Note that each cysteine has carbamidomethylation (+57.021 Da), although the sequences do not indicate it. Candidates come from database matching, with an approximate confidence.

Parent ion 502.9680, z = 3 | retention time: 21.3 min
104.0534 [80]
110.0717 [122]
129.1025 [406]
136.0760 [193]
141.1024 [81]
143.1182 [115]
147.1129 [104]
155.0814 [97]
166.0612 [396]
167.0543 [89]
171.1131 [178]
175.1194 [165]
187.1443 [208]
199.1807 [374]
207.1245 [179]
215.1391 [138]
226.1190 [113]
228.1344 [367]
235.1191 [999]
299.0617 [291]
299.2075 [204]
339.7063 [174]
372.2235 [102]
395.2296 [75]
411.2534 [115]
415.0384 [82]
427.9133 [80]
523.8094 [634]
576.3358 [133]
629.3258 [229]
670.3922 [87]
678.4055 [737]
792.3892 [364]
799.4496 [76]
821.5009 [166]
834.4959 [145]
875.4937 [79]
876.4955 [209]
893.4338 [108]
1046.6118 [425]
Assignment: LIPHPGAPPRPVQK, 60%
Fragment ions: 147.1129 is y(1); 821.5009 is y(7); 411.2534 is y(7)++; 1046.6118 is y(10); 523.8094 is y(10)++; 395.2296 is y(11)+++; 129.1025 is y(1)-H2O; 199.1807 is a(2); 226.1190 is int(PGA); 110.0717 is Imm-H
Another precursor seems to contribute: LTYGAEGPAK (2+), giving 215.1391 is b(2); 372.2235 is y(4); 629.3258 is y(7); 792.3892 is y(8); 893.4338 is y(9)

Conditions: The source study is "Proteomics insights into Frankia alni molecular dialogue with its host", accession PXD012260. The sample was taken from Frankia alni ACN14a. Proteins were subjected to digestion with trypsin. For these measurements the instrument was Q Exactive.